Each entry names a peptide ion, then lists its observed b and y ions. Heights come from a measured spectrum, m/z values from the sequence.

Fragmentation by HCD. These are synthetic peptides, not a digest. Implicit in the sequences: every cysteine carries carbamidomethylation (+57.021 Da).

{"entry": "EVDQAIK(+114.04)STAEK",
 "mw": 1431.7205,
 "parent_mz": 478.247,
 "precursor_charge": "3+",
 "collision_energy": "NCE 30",
 "ms2": {"147.113": [19, "y1"], "229.118": [5, "b2"], "276.155": [13, "y2"], "347.193": [20, "y3"], "389.209": [59, "y6^2"], "445.751": [31, "y7^2"], "448.240": [24, "y4"], "449.735": [1, "b7^2"], "472.204": [2, "b4"], "481.269": [14, "y8^2"], "535.272": [100, "y5"], "543.241": [8, "b5"], "602.812": [9, "y10^2"], "652.346": [1, "y11^2"], "656.325": [1, "b6"], "777.410": [36, "y6"], "890.494": [9, "y7"], "961.531": [11, "y8"]}}

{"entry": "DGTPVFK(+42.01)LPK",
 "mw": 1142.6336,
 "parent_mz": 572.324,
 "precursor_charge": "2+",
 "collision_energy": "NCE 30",
 "ms2": {"147.113": [3, "y1"], "173.056": [6, "b2"], "244.166": [14, "y2"], "274.103": [13, "b3"], "357.250": [5, "y3"], "435.776": [100, "y7^2"], "486.300": [5, "y8^2"], "527.355": [7, "y4"], "674.424": [39, "y5"], "773.492": [14, "y6"], "870.545": [56, "y7"]}}

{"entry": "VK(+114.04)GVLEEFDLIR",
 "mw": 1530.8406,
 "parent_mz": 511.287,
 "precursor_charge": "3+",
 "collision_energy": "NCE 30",
 "ms2": {"175.119": [24, "y1"], "288.203": [29, "y2"], "332.195": [16, "y5^2"], "342.214": [6, "b2"], "370.719": [4, "b6^2"], "399.235": [14, "b3"], "401.287": [48, "y3"], "498.303": [44, "b4"], "516.314": [100, "y4"], "611.388": [53, "b5"], "663.382": [92, "y5"], "740.430": [40, "b6"], "792.425": [57, "y6"], "869.473": [40, "b7"], "921.468": [18, "y7"]}}

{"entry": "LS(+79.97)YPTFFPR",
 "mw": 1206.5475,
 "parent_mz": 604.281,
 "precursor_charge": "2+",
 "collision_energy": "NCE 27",
 "ms2": {"175.119": [1, "y1"], "272.172": [8, "y2"], "281.090": [6, "b2"], "382.708": [45, "y6^2"], "419.240": [11, "y3"], "464.240": [7, "y7^2"], "566.309": [8, "y4"], "667.356": [13, "y5"], "764.409": [100, "y6"], "927.472": [9, "y7"], "1094.471": [2, "y8"]}}

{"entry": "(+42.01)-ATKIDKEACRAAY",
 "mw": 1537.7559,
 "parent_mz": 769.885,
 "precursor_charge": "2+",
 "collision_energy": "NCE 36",
 "ms2": {"182.081": [5, "y1"], "215.103": [5, "b2"], "343.198": [10, "b3"], "456.282": [29, "b4"], "480.257": [10, "y4"], "484.735": [3, "y8^2"], "542.248": [3, "y9^2"], "571.309": [12, "b5"], "598.790": [5, "y10^2"], "608.311": [4, "b10^2"], "640.287": [12, "y5"], "643.830": [2, "b11^2"], "662.838": [12, "y11^2"], "679.348": [6, "b12^2"], "711.324": [46, "y6"], "713.361": [9, "y12^2"], "828.446": [2, "b7"], "840.367": [44, "y7"], "899.483": [1, "b8"], "968.462": [80, "y8"], "1083.489": [100, "y9"], "1196.573": [62, "y10"], "1324.668": [6, "y11"]}}

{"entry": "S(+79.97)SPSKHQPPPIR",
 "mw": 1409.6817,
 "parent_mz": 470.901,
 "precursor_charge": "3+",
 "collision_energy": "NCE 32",
 "ms2": {"175.119": [8, "y1"], "241.658": [11, "y4^2"], "290.184": [36, "y5^2"], "385.256": [17, "y3"], "422.743": [6, "y7^2"], "482.309": [42, "y4"], "486.791": [2, "y8^2"], "530.307": [10, "y9^2"], "578.833": [20, "y10^2"], "579.361": [100, "y5"], "622.349": [5, "y11^2"], "707.420": [5, "y6"], "844.479": [4, "y7"]}}

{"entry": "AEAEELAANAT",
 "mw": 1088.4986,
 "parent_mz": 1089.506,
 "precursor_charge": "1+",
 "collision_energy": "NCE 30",
 "ms2": {"201.087": [71, "b2"], "272.124": [80, "b3"], "401.167": [73, "b4"], "530.209": [79, "b5"], "643.293": [100, "b6"], "714.330": [80, "b7"], "785.368": [39, "b8"], "899.411": [12, "b9"], "970.448": [58, "b10"]}}

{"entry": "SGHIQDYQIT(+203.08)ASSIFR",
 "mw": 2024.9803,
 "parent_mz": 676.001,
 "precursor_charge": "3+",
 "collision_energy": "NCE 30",
 "ms2": {"175.119": [8, "y1"], "282.120": [100, "b3"], "322.187": [6, "y2"], "395.204": [50, "b4"], "401.180": [3, "b7^2"], "435.271": [3, "y3"], "465.209": [4, "b8^2"], "522.303": [11, "y4"], "523.262": [23, "b5"], "609.336": [23, "y5"], "638.289": [28, "b6"], "680.373": [25, "y6"], "801.353": [21, "b7"], "929.411": [28, "b8"], "1042.495": [12, "b9"]}}

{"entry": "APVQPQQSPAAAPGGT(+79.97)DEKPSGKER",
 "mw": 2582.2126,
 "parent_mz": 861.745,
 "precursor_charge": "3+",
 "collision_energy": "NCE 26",
 "ms2": {"169.097": [6, "b2"], "175.119": [7, "y1"], "268.166": [8, "b3"], "396.224": [55, "b4"], "401.233": [5, "y7^2"], "465.754": [10, "y8^2"], "523.267": [8, "y9^2"], "673.363": [24, "y6"], "719.322": [52, "y13^2"], "754.841": [11, "y14^2"], "836.426": [10, "b8"], "874.404": [14, "y17^2"], "917.920": [17, "y18^2"], "1045.527": [60, "y9"], "1075.553": [7, "b11"], "1094.505": [100, "y21^2"], "1146.590": [23, "b12"], "1158.534": [8, "y22^2"], "1437.637": [11, "y13"]}}

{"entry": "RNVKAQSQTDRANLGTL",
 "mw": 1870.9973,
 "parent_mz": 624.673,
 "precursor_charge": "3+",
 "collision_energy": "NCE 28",
 "ms2": {"132.102": [33, "y1"], "233.150": [35, "y2"], "290.171": [4, "y3"], "349.209": [3, "b6^2"], "370.220": [13, "b3"], "456.754": [7, "b8^2"], "564.791": [4, "b10^2"], "642.842": [6, "b11^2"], "678.361": [7, "b12^2"], "697.410": [7, "b6"], "735.382": [52, "b13^2"], "791.924": [38, "b14^2"], "820.435": [100, "b15^2"], "859.463": [9, "y8"], "870.959": [52, "b16^2"], "960.511": [19, "y9"], "1175.601": [8, "y11"]}}

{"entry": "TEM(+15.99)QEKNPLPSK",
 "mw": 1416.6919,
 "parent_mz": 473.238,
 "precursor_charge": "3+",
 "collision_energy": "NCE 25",
 "ms2": {"147.113": [6, "y1"], "231.098": [28, "b2"], "234.145": [6, "y2"], "271.171": [26, "y5^2"], "328.192": [5, "y6^2"], "331.198": [80, "y3"], "378.133": [3, "b3"], "382.168": [3, "b6^2"], "392.240": [5, "y7^2"], "439.190": [17, "b7^2"], "444.282": [7, "y4"], "456.761": [2, "y8^2"], "487.716": [15, "b8^2"], "506.192": [3, "b4"], "520.790": [5, "y9^2"], "541.334": [43, "y5"], "544.258": [3, "b9^2"], "594.308": [100, "y10^2"], "635.234": [10, "b5"], "655.377": [12, "y6"], "658.829": [36, "y11^2"], "763.329": [9, "b6"], "783.472": [1, "y7"], "877.372": [15, "b7"], "912.515": [1, "y8"]}}